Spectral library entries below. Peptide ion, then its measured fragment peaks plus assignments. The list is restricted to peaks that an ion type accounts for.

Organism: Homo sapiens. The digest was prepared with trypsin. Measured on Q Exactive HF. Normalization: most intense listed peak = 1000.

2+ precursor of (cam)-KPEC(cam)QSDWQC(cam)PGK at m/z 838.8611
129.102|148 y1-18
133.043|61 imm(C(cam))
147.113|144 y1
159.092|50 imm(W)
186.124|150 b1
204.134|255 y2
283.176|187 b2
301.187|1000 y3
387.131|45 PEC(cam) internal
443.208|56 y4-18
444.189|55 y4-17
461.218|356 y4
515.192|52 PEC(cam)Q internal
572.249|58 b4
589.275|47 y5
717.249|63 PEC(cam)QSD internal
746.302|42 y12^2
775.353|216 y6
890.382|61 y7
902.367|249 b7
977.415|54 y8
1088.447|75 b8
1105.465|125 y9
1216.509|130 b9
1265.502|76 y10
1376.536|144 b10
1491.600|547 y12
How sure: 85%

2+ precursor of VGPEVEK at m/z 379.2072
129.102|1000 a2
130.087|311 y1-17
147.113|538 y1
157.097|170 b2
226.155|81 a3
258.145|138 y2-18
276.155|168 y2
284.124|246 GPE internal
301.165|427 y5^2
326.171|78 PEV internal
375.224|259 y3
486.255|69 y4-18
504.265|238 y4
601.318|233 y5
658.341|686 y6
How sure: 99%

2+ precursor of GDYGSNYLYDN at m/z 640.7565
133.061|445 y1
136.076|1000 imm(Y)
145.061|28 a2
202.082|56 SN internal
221.092|54 YG internal
230.077|120 y2-18
231.061|214 y2-17
248.088|294 y2
249.159|165 YL-28 internal
250.118|64 NY-28 internal
251.102|107 DY-28 internal
259.104|28 GSN internal
277.155|98 YL internal
278.113|61 NY internal
279.097|179 DY internal
308.124|28 a3
318.109|30 b3-18
336.119|49 b3
365.145|53 a4
391.197|59 NYL internal
392.179|46 LYD internal
393.140|47 b4
394.125|25 y3-17
411.151|75 y3
422.168|65 YGSN internal
576.205|25 b6-18
577.188|35 b6-17
739.269|25 b7-18
740.258|30 b7-17
757.279|27 b7
How sure: 99%

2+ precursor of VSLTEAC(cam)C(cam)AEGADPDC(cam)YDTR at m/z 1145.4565
175.119|42 y1
231.098|43 TE internal
276.167|389 y2
302.134|39 TEA internal
321.068|30 C(cam)C(cam) internal
361.117|36 EAC(cam) internal
383.230|41 b4-18
391.194|34 y3
401.239|36 b4
714.288|257 y5
926.368|1000 y7
1041.399|103 y8
1169.455|241 y10
1298.495|98 y11
1369.535|99 y12
1529.555|53 y13
1760.618|41 y15
How sure: 99%